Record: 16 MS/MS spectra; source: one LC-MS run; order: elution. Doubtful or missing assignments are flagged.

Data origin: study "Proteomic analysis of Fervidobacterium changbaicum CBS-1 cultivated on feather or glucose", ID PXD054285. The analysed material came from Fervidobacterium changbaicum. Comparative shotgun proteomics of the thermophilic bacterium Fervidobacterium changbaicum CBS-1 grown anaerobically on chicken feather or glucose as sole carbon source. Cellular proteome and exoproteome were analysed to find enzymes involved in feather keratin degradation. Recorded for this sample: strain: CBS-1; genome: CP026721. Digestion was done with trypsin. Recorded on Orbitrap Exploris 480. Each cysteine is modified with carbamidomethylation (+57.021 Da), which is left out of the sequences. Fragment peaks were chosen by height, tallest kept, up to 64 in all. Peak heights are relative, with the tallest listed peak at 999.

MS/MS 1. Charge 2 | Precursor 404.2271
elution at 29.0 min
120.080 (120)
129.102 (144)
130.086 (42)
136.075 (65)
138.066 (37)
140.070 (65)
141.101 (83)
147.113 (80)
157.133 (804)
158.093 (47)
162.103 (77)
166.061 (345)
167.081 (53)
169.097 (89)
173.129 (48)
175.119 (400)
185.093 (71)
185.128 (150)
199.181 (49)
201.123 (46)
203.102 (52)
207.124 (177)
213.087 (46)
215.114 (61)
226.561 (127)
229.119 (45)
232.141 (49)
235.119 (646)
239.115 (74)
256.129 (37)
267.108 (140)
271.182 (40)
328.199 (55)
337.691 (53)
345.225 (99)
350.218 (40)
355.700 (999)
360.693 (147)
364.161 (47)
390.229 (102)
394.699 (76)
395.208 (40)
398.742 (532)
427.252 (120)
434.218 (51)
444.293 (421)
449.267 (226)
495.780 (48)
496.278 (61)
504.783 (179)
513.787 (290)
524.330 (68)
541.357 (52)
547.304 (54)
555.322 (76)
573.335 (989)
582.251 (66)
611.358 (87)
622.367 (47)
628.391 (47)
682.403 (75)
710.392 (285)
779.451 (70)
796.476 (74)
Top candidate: PHEVIGR
Match probability: 99%
Alternative assignments: -
Modified residues: none
Calculated mass: 806.4399 Da
Mass error: -0.3 ppm
Share of listed intensity explained: 47%
Cleavages seen: 6 of 6
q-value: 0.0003
From protein: Small ribosomal subunit protein uS5 (rpsE, A0ABX5QRI3)
Residues: 86-92
Peptide ends: one end was not made by the enzyme
Annotated peaks: {"y1+": 175.12, "y2+": 232.14, "y3+": 345.23, "y4+": 444.29, "y5+": 573.34, "y6+": 710.39, "y6++": 355.70, "b2+": 235.12, "b3+": 364.16, "y1-NH3+": 158.09, "y2-NH3+": 215.11, "y3-NH3+": 328.20, "y5-H2O+": 555.32, "a2+": 207.12, "int EV-CO": 201.12, "int EV": 229.12, "int HE-CO": 239.12, "int HE": 267.11}

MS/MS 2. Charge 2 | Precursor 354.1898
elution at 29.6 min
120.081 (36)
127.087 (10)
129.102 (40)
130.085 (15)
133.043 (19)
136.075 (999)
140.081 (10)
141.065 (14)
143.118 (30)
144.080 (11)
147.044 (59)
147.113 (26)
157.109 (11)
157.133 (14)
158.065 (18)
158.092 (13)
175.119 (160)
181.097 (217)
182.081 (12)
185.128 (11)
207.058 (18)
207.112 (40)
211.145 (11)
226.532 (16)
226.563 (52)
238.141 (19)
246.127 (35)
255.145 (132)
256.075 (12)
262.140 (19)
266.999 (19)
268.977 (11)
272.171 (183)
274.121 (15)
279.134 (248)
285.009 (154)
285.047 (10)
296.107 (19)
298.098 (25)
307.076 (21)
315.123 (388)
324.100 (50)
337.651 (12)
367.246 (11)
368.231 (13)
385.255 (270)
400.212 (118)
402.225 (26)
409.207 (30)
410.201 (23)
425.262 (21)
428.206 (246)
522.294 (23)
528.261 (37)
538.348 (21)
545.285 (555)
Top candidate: GGALFDK
Match probability: 60%
Alternative assignments: -
Annotated peaks: {"y1+": 147.11, "y2+": 262.14, "y3+": 409.21, "y4+": 522.29, "y1-H2O+": 129.10, "y1-NH3+": 130.09, "a3+": 158.09, "imm F": 120.08}

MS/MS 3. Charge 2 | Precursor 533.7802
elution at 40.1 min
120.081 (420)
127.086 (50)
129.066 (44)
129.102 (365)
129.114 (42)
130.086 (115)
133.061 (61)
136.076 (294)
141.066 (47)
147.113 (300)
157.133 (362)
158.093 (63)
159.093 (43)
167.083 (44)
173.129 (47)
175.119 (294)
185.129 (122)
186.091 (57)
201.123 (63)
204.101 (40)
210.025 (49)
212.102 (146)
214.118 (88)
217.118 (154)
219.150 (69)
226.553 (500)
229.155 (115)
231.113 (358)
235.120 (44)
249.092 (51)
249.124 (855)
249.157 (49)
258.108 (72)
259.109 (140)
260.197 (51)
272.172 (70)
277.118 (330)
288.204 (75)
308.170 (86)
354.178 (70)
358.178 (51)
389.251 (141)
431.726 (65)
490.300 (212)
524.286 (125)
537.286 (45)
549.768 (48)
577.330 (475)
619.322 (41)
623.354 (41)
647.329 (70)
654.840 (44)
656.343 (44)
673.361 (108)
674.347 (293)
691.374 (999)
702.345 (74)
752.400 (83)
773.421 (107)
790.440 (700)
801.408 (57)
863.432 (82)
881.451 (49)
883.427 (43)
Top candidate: EFVNSTTLR
Match probability: 99%
Alternative assignments: -
Modified residues: none
Calculated mass: 1065.5455 Da
Mass error: +0.4 ppm
Share of listed intensity explained: 53%
Cleavages seen: 7 of 8
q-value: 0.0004
From protein: Peptide ABC transporter substrate-binding protein (CBS1_00730, A0ABX5QPV6)
Residues: 80-88
Peptide ends: one end was not made by the enzyme
Annotated peaks: {"y1+": 175.12, "y2+": 288.20, "y3+": 389.25, "y4+": 490.30, "y5+": 577.33, "y6+": 691.37, "y7+": 790.44, "b2+": 277.12, "y1-NH3+": 158.09, "y6-H2O+": 673.36, "y6-NH3+": 674.35, "y7-NH3+": 773.42, "b2-H2O+": 259.11, "b3-H2O+": 358.18, "a2+": 249.12, "int VN": 214.12, "imm F": 120.08, "imm R": 129.11}

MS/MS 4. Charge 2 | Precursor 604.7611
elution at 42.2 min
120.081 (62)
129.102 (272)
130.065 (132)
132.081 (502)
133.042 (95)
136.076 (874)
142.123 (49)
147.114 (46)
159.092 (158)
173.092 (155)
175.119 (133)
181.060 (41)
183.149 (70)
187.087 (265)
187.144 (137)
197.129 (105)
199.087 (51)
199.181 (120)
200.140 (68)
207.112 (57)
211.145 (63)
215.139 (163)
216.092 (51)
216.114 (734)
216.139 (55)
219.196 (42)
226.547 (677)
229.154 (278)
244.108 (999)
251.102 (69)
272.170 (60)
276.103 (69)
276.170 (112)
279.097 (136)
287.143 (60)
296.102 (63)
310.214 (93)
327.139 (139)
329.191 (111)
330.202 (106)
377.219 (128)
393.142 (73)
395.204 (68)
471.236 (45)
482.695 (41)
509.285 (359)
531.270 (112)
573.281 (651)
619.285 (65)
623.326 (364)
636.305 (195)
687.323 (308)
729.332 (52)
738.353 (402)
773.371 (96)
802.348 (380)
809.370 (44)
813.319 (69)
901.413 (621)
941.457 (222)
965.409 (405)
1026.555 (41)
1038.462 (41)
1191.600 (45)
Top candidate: GWYDNPM(+15.99)RPG
Match probability: 99%
Alternative assignments: -
Modified residues: oxidation on M7
Calculated mass: 1207.5080 Da
Mass error: -0.3 ppm
Share of listed intensity explained: 54%
Cleavages seen: 6 of 9
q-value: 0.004
From protein: ABC transporter substrate-binding protein (CBS1_09695, A0ABX5QTY2)
Residues: 597-606
Peptide ends: one end was not made by the enzyme
Annotated peaks: {"y2+": 173.09, "y3+": 329.19, "y5+": 573.28, "y5++": 287.14, "y6+": 687.32, "y7+": 802.35, "y8+": 965.41, "b2+": 244.11, "y5-CH4SO+": 509.29, "y6-CH4SO+": 623.33, "y7-CH4SO+": 738.35, "y8-CH4SO+": 901.41, "a2+": 216.11, "int YDN": 393.14, "imm Y": 136.08, "imm W": 159.09}

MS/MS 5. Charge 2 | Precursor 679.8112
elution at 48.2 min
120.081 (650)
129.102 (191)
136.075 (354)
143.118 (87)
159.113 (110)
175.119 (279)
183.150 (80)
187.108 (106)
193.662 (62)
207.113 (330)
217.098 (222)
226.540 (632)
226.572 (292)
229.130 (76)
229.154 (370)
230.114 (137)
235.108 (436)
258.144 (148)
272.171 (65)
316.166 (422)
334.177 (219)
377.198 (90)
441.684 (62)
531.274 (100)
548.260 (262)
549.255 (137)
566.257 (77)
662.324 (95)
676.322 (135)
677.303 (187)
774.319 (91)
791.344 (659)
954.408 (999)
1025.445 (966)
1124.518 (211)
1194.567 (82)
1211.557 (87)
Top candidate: FSVAYNQ(+0.98)GNMAR
Match probability: 40%
Alternative assignments: FSVAYN(+0.98)QGNMAR [30%]; FSVAYNQGN(+0.98)MAR [25%]
The site of the modification is ambiguous.
From protein: ABC transporter substrate-binding protein (CBS1_09695, A0ABX5QTY2)
Residues: 443-454
Annotated peaks for the leading candidate: {"y1+": 175.12, "y3+": 377.20, "y5+": 548.26, "y6+": 677.30, "y7+": 791.34, "y8+": 954.41, "y9+": 1025.45, "y10+": 1124.52, "y11+": 1211.56, "b2+": 235.11, "b3+": 334.18, "y2-NH3+": 229.13, "y7-NH3+": 774.32, "b2-H2O+": 217.10, "b3-H2O+": 316.17, "a2+": 207.11, "int SV-CO": 159.11, "int SV": 187.11, "int SVA": 258.14, "imm F": 120.08, "imm Y": 136.08}

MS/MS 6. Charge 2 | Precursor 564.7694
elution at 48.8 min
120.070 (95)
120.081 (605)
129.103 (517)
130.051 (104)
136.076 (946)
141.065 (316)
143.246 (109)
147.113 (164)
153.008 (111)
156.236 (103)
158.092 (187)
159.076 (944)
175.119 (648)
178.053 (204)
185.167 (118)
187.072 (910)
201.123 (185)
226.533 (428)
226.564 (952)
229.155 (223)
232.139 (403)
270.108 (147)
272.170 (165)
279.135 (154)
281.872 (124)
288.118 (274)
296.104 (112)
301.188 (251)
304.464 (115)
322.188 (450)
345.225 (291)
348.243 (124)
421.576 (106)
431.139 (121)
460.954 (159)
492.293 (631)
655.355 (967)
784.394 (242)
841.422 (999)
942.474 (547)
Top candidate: GETGEYFIGR
Match probability: 99%
Alternative assignments: -
Modified residues: none
Calculated mass: 1127.5247 Da
Mass error: -0.4 ppm
Share of listed intensity explained: 61%
Cleavages seen: 8 of 9
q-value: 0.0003
From protein: Type I glutamate--ammonia ligase (glnA, A0ABX5QTI6)
Residues: 159-168
Peptide ends: one end was not made by the enzyme
Annotated peaks: {"y1+": 175.12, "y2+": 232.14, "y3+": 345.23, "y4+": 492.29, "y5+": 655.36, "y6+": 784.39, "y7+": 841.42, "y8+": 942.47, "b2+": 187.07, "b3+": 288.12, "y1-NH3+": 158.09, "b3-H2O+": 270.11, "a2+": 159.08, "imm F": 120.08, "imm Y": 136.08}

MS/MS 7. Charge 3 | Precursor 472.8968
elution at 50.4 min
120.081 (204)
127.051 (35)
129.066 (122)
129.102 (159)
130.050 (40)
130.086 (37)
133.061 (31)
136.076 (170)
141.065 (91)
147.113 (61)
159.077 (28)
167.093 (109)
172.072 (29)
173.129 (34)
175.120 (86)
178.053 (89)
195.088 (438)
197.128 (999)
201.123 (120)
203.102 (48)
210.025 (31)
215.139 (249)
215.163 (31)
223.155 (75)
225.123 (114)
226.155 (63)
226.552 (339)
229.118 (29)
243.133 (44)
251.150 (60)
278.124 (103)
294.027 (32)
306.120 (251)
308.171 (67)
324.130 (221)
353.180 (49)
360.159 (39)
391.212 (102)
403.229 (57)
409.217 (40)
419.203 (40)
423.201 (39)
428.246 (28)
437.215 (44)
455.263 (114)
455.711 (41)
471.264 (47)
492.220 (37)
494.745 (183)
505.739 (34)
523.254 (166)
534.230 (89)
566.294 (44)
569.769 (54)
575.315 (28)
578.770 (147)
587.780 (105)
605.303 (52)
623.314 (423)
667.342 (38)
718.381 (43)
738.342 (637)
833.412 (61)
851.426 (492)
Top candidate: ELEGHIDGYRID
Match probability: 99%
Alternative assignments: -
Modified residues: none
Calculated mass: 1415.6681 Da
Mass error: +0.3 ppm
Share of listed intensity explained: 46%
Cleavages seen: 8 of 11
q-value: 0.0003
From protein: M42 family peptidase (CBS1_07220, A0AAE5XCM4)
Residues: 28-39
Peptide ends: one end was not made by the enzyme
Annotated peaks: {"y3+": 403.23, "y4+": 566.29, "y5+": 623.31, "y6+": 738.34, "y7+": 851.43, "y8++": 494.75, "y9++": 523.25, "y10++": 587.78, "b2+": 243.13, "y2-H2O+": 229.12, "y5-H2O+": 605.30, "y7-H2O+": 833.41, "y10-H2O++": 578.77, "b2-H2O+": 225.12, "a2+": 215.14, "int EGH-H2O": 306.12, "int GHI": 308.17, "int EGH": 324.13, "int GHID": 423.20, "int LEGH": 437.22, "int DGYR": 492.22, "imm Y": 136.08}

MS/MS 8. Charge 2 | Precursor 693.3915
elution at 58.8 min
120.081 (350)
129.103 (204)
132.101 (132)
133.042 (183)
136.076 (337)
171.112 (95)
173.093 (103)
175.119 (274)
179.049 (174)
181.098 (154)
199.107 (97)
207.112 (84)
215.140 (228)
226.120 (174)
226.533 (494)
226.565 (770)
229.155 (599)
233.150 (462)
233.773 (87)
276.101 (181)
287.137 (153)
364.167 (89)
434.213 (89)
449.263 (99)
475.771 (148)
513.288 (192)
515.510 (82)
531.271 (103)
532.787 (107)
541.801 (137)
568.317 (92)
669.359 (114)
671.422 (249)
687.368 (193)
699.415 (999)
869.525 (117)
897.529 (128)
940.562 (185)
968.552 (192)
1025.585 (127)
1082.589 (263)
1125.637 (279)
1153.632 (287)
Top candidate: RALSGTLPTAGGATL
Match probability: 99%
Alternative assignments: -
Modified residues: none
Calculated mass: 1384.7674 Da
Mass error: +0.7 ppm
Share of listed intensity explained: 56%
Cleavages seen: 7 of 14
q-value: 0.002
From protein: Peptidase S8 (CBS1_04240, A0ABX5QRB4)
Residues: 457-471
Peptide ends: one end was not made by the enzyme
Annotated peaks: {"y1+": 132.10, "y2+": 233.15, "y8+": 687.37, "b7+": 699.42, "b9+": 897.53, "b9++": 449.26, "b10+": 968.55, "b11+": 1025.59, "b11++": 513.29, "b12+": 1082.59, "b12++": 541.80, "b13+": 1153.63, "y2-H2O+": 215.14, "y8-H2O+": 669.36, "b6-H2O+": 568.32, "b10-H2O++": 475.77, "b12-H2O++": 532.79, "a7+": 671.42, "a9+": 869.53, "a10+": 940.56, "a13+": 1125.64, "int PT-CO": 171.11, "int TA": 173.09, "int PT-H2O": 181.10, "int PT": 199.11, "int TAGG": 287.14}

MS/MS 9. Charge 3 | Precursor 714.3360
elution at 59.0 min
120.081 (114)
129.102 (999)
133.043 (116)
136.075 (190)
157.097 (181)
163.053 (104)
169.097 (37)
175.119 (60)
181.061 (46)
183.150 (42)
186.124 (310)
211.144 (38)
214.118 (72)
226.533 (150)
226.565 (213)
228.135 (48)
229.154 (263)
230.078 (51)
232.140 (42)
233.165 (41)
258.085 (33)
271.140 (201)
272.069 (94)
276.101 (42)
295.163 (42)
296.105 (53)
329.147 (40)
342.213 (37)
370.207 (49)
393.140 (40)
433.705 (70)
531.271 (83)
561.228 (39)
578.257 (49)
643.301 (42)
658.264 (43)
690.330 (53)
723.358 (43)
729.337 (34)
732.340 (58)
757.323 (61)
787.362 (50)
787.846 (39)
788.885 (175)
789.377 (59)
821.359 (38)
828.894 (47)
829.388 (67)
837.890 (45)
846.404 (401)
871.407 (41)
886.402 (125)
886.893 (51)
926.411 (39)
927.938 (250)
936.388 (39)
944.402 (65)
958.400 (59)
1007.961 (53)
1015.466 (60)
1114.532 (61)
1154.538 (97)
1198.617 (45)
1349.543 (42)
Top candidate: GVNVDNYAGHVEYGEGGKLY
Match probability: 90%
Alternative assignments: -
Modified residues: none
Calculated mass: 2139.9861 Da
Mass error: +0.0 ppm
Share of listed intensity explained: 34%
Cleavages seen: 9 of 19
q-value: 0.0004
From protein: Dipeptidase PepV (CBS1_03645, A0ABX5QR39)
Residues: 64-83
Peptide ends: one end was not made by the enzyme
Annotated peaks: {"y2+": 295.16, "y7+": 723.36, "y9+": 1015.47, "y10+": 1114.53, "y13++": 690.33, "y15++": 828.89, "y16++": 886.40, "b2+": 157.10, "b3+": 271.14, "b4+": 370.21, "b14-H2O++": 729.34, "a2+": 129.10, "a4+": 342.21, "int DNY": 393.14, "imm Y": 136.08}

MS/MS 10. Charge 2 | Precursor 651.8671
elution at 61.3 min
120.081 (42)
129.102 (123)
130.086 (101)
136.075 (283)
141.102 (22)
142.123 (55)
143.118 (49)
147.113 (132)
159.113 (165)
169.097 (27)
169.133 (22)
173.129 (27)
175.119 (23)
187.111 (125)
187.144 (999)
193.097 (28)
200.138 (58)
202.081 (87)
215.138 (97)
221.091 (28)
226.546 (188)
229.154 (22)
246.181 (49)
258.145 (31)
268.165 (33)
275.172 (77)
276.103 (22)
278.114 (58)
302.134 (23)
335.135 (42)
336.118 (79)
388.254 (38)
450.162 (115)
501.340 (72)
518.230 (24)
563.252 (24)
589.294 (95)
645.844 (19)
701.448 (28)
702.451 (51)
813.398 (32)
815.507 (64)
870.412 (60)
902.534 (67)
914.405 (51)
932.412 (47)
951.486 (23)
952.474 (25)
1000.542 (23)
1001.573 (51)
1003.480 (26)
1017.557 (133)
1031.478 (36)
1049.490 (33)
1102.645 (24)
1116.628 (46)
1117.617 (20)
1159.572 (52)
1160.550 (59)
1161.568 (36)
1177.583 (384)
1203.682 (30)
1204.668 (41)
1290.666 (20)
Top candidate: VSVDSNSILLGAK
Match probability: 99%
Alternative assignments: -
Modified residues: none
Calculated mass: 1301.7191 Da
Mass error: +0.4 ppm
Share of listed intensity explained: 28%
Cleavages seen: 9 of 12
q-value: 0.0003
From protein: NADH-quinone oxidoreductase subunit NuoF (CBS1_03025, A0ABX5QR58)
Residues: 8-20
Peptide ends: one end was not made by the enzyme
Annotated peaks: {"y1+": 147.11, "y3+": 275.17, "y4+": 388.25, "y5+": 501.34, "y7+": 701.45, "y8+": 815.51, "y9+": 902.53, "y10+": 1017.56, "y11+": 1116.63, "b2+": 187.11, "y1-H2O+": 129.10, "y1-NH3+": 130.09, "y2-H2O+": 200.14, "y3-NH3+": 258.15, "y10-NH3+": 1000.54, "b2-H2O+": 169.10, "b3-H2O+": 268.17, "a2+": 159.11, "int SVD": 302.13}

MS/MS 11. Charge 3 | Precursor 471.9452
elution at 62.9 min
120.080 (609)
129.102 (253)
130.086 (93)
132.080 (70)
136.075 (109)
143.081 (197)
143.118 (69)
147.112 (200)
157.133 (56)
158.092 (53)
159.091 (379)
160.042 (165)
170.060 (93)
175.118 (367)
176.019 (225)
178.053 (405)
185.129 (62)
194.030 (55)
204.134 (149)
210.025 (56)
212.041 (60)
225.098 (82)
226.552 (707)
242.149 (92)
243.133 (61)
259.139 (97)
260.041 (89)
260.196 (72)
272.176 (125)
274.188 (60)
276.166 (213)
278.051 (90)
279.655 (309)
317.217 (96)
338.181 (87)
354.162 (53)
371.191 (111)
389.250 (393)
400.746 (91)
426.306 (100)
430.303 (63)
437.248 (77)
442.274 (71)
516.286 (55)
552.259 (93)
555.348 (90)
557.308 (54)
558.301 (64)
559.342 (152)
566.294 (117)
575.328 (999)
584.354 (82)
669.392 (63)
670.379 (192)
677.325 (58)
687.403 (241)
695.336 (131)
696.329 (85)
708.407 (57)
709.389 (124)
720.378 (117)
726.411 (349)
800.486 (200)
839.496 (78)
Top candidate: KALLENGIWITR
Match probability: 99%
Alternative assignments: -
Modified residues: none
Calculated mass: 1412.8140 Da
Mass error: -0.2 ppm
Share of listed intensity explained: 36%
Cleavages seen: 8 of 11
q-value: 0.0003
From protein: Fibronectin type-III domain-containing protein (CBS1_06750, A0ABX5QSF4)
Residues: 83-94
Peptide ends: one end was not made by the enzyme
Annotated peaks: {"y1+": 175.12, "y2+": 276.17, "y3+": 389.25, "y4+": 575.33, "b4+": 426.31, "b5+": 555.35, "b6+": 669.39, "b7+": 726.41, "b8+": 839.50, "y1-NH3+": 158.09, "y2-NH3+": 259.14, "y4-NH3+": 558.30, "y4-NH3++": 279.66, "b7-H2O+": 708.41, "b7-NH3+": 709.39, "imm W": 159.09}

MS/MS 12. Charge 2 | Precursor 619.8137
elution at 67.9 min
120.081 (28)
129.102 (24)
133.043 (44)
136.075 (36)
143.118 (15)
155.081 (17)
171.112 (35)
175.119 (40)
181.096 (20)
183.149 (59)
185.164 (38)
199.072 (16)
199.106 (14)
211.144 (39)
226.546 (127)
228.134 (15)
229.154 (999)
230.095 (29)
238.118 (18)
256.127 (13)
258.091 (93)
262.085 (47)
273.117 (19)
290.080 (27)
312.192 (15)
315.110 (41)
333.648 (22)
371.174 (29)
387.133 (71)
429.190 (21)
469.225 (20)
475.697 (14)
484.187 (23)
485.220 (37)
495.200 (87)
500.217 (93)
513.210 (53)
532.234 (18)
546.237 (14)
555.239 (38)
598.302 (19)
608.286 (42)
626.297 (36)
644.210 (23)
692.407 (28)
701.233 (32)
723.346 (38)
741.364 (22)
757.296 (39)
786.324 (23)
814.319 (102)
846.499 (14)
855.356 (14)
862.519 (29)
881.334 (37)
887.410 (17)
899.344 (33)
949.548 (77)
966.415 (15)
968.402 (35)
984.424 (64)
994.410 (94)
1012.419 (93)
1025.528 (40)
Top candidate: CESGLYQILR
Match probability: 45%
Alternative assignments: -
Annotated peaks: {"y1+": 175.12, "y5+": 692.41, "y7+": 862.52, "y8+": 949.55, "b2+": 290.08, "a1+": 133.04, "a2+": 262.09, "imm Y": 136.08}

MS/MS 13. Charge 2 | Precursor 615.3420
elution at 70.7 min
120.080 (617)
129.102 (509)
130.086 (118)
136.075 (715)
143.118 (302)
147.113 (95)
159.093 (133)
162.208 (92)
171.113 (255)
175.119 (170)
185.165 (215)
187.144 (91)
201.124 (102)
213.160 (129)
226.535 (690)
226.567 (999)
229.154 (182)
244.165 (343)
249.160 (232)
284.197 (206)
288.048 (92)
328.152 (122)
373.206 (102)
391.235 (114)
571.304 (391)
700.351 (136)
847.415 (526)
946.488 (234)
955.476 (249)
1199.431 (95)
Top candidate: GLIVFEPTEPK
Match probability: 99%
Alternative assignments: -
Modified residues: none
Calculated mass: 1228.6703 Da
Mass error: -0.7 ppm
Share of listed intensity explained: 52%
Cleavages seen: 8 of 10
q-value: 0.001
From protein: Polysaccharide export protein (CBS1_08485, A0ABX5QT95)
Residues: 354-364
Peptide ends: one end was not made by the enzyme
Annotated peaks: {"y1+": 147.11, "y2+": 244.17, "y3+": 373.21, "y5+": 571.30, "y6+": 700.35, "y7+": 847.42, "y8+": 946.49, "b2+": 171.11, "b3+": 284.20, "y1-H2O+": 129.10, "y1-NH3+": 130.09, "a2+": 143.12, "int IV-CO": 185.17, "int IV": 213.16, "int EPT": 328.15, "imm F": 120.08}

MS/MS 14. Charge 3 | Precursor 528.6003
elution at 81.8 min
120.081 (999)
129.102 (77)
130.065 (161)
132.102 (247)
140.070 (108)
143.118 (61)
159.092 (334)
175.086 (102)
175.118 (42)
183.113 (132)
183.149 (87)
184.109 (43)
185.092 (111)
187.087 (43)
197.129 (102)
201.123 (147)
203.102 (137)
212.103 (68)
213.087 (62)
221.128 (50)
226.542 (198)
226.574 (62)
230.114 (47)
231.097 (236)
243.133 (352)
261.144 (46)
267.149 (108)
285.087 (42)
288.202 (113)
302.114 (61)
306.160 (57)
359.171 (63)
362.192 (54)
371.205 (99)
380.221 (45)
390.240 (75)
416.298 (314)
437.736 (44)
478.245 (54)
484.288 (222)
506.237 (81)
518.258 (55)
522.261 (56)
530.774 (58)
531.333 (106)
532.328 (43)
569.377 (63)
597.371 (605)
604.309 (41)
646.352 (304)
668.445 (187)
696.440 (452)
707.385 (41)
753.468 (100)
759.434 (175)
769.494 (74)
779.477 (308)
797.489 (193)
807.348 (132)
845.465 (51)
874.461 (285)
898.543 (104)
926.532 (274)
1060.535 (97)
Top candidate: QTFFWDIDDIRK
Match probability: 99%
Alternative assignments: -
Modified residues: none
Calculated mass: 1582.7780 Da
Mass error: +0.7 ppm
Share of listed intensity explained: 35%
Cleavages seen: 7 of 11
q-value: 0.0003
From protein: Glutamate dehydrogenase (CBS1_04315, A0ABX5QRC7)
Residues: 368-379
Peptide ends: one end was not made by the enzyme
Annotated peaks: {"y3+": 416.30, "y5+": 646.35, "y6+": 759.43, "y6++": 380.22, "y7+": 874.46, "y7++": 437.74, "y8+": 1060.54, "y8++": 530.77, "y9++": 604.31, "b2+": 230.11, "y1-H2O+": 129.10, "y8-NH3++": 522.26, "b2-H2O+": 212.10, "b2-NH3+": 213.09, "b3-H2O+": 359.17, "b4-H2O+": 506.24, "b6-H2O+": 807.35, "imm F": 120.08, "imm W": 159.09}

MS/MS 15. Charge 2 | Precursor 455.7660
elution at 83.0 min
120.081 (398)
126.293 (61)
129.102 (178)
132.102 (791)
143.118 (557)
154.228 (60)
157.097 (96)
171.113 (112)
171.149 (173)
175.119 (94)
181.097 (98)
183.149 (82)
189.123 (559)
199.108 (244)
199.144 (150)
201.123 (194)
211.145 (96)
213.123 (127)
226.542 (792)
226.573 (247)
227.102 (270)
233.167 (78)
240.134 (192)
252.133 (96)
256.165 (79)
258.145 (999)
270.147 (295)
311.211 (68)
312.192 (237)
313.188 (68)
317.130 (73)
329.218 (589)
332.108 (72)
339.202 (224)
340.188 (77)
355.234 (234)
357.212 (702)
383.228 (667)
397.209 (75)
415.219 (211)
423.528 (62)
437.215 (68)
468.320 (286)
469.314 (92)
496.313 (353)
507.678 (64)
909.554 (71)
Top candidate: IPTALPEGL
Match probability: 99%
Alternative assignments: -
Modified residues: none
Calculated mass: 909.5171 Da
Mass error: +0.3 ppm
Share of listed intensity explained: 37%
Cleavages seen: 6 of 8
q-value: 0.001
From protein: ABC transporter substrate-binding protein (CBS1_09695, A0ABX5QTY2)
Residues: 399-407
Peptide ends: one end was not made by the enzyme
Annotated peaks: {"y1+": 132.10, "y2+": 189.12, "y4+": 415.22, "b2+": 211.15, "b3+": 312.19, "b4+": 383.23, "b5+": 496.31, "y2-H2O+": 171.11, "y4-H2O+": 397.21, "a2+": 183.15, "a4+": 355.23, "a5+": 468.32, "int PTA-H2O": 252.13, "int PTA": 270.15, "int LPE": 340.19}

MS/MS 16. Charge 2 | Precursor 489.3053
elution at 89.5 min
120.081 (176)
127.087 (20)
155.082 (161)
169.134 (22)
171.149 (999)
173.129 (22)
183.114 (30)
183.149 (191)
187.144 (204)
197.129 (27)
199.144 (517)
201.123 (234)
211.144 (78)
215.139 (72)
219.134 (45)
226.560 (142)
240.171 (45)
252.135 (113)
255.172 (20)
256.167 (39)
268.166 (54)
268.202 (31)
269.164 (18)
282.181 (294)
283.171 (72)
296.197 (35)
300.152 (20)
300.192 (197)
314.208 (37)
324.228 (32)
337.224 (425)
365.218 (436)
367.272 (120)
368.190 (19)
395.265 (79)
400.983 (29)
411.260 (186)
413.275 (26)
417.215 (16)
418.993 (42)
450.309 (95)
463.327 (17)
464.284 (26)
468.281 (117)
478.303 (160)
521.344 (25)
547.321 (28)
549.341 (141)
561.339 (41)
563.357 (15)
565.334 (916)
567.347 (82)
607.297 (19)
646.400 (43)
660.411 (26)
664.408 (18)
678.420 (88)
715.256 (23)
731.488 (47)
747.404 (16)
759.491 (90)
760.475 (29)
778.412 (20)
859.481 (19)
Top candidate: TVVLAFKSI
Match probability: 90%
Alternative assignments: -
Modified residues: none
Calculated mass: 976.5957 Da
Mass error: +0.3 ppm
Share of listed intensity explained: 30%
Cleavages seen: 4 of 8
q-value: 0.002
From protein: GGDEF domain-containing protein (CBS1_02110, A0ABX5QQD4)
Residues: 307-315
Peptide ends: one end was not made by the enzyme
Annotated peaks: {"y2+": 219.13, "y5+": 565.33, "y5++": 283.17, "y6+": 678.42, "b2+": 201.12, "b3+": 300.19, "b4+": 413.28, "y5-H2O+": 547.32, "y6-H2O+": 660.41, "b2-H2O+": 183.11, "b3-H2O+": 282.18, "b4-H2O+": 395.27, "a2+": 173.13, "imm F": 120.08}